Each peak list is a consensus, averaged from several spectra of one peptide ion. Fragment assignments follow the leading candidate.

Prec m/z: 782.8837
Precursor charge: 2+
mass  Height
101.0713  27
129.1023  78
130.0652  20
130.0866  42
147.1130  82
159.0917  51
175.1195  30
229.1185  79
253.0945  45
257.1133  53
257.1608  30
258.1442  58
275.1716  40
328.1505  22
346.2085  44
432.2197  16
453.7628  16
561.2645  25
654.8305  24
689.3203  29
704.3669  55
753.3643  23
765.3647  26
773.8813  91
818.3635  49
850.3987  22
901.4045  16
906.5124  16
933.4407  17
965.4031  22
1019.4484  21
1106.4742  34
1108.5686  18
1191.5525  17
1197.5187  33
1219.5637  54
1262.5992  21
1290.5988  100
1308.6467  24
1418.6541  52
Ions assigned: 147.11 is y1 +K; 275.17 is y2 +Q; 346.21 is y3 +A; 906.51 is y8; 453.76 is y8++; 1108.57 is y10 +SD; 1308.65 is y12 +AE; 654.83 is y12++; 704.37 is y13++ +V; 257.11 is b2 +(ac)-DV; 328.15 is b3 +A; 1019.45 is b9; 1106.47 is b10 +S; 1219.56 is b11 +L; 1290.60 is b12 +A; 1418.65 is b13 +Q; 129.10 is y1-H2O; 130.09 is y1-NH3; 257.16 is y2-H2O; 258.14 is y2-NH3; 229.12 is a2; 1191.55 is a11; 1262.60 is a12; 773.88 is p-H2O++; 101.07 is Imm-Q
Best candidate: (ac)-DVAESDRGFSLAQK
Confidence in the match: 0.99
Modified residues: acetylation on the N-terminus; Monoisotopic mass: 1563.7529 Da; Bond coverage: 10 of 13; Organism: Escherichia coli; Order taken from the database: S5-D6, R7-F9

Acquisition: The specimen is from Escherichia coli. Precursors were fragmented using HCD.